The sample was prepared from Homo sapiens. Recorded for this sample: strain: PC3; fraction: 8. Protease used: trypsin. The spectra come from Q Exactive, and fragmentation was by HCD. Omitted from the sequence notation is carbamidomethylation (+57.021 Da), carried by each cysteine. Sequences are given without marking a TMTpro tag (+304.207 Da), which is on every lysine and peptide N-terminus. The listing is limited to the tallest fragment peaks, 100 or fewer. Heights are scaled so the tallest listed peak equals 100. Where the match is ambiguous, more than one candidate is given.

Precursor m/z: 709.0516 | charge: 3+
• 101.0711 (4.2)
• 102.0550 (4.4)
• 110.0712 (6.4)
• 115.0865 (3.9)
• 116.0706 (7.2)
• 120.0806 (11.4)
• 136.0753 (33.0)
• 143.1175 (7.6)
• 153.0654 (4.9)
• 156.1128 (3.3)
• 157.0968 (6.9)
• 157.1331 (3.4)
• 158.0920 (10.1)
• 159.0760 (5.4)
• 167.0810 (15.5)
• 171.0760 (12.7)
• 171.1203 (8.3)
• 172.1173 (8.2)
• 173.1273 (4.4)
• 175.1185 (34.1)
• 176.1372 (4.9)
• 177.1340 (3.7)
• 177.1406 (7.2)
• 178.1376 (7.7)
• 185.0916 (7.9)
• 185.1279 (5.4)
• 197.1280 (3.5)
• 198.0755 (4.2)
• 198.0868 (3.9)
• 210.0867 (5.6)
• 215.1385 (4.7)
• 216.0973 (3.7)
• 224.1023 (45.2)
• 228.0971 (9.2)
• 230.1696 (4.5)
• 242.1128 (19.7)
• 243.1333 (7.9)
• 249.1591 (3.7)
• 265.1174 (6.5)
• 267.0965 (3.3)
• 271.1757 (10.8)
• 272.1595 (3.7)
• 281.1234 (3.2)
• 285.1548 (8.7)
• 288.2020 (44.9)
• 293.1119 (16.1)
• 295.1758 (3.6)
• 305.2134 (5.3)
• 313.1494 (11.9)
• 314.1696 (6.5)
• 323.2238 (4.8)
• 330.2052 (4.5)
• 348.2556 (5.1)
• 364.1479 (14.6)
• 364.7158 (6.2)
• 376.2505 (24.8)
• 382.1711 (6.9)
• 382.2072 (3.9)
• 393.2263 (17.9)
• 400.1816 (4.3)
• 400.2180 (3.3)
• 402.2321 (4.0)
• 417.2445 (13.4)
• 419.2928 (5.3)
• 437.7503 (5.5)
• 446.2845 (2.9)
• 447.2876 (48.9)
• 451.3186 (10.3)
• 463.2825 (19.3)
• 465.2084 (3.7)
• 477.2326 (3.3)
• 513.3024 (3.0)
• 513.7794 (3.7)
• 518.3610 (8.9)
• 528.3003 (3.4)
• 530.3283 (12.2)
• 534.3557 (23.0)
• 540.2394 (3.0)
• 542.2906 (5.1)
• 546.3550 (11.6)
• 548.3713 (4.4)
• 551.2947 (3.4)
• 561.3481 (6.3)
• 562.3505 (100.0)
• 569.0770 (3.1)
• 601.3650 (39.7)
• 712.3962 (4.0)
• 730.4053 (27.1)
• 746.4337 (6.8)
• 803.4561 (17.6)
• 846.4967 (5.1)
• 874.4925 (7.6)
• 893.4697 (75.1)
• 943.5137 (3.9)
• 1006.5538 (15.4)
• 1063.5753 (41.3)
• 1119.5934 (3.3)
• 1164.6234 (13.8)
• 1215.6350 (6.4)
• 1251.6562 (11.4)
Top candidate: AAVP[Oxidation]SGASTGIYEALELR - uncertain
Precursor neutral mass: 2124.133 Da
Ions assigned: y7 (893.4697) | b2 (447.2876) | y2 (288.2020) | y9 (1063.5753) | y5 (601.3650) | y1 (175.1185) | Imm-Y (136.0753) | y6 (730.4053) | b1 (376.2505) | b6 (803.4561) | internal-YE (293.1119) | y8 (1006.5538) | internal-YEA (364.1479) | y10 (1164.6234) | y3 (417.2445) | y4 (530.3283) | b3 (546.3550) | y11 (1251.6562) | y2-NH3 (271.1757) | y1-NH3 (158.0920) | a3 (518.3610) | internal-LE (243.1333) | b7 (874.4925) | b5 (746.4337) | internal-YE-CO (265.1174) | internal-EAL (314.1696) | internal-AL (185.1279) | internal-AS (159.0760) | tag ion (305.2134) | a2 (419.2928) | a1 (348.2556) | a7 (846.4967) | internal-LE-CO (215.1385) | Imm-E (102.0550) | y6-H2O (712.3962) | b8-H2O (943.5137) | internal-SGA-H2O (198.0868) | internal-TGI (272.1595) | internal-SGA (216.0973) | internal-AL-CO (157.1331) | y3-NH3 (400.2180) | internal-IYEA (477.2326) | b10 (1119.5934) | y4-NH3 (513.3024)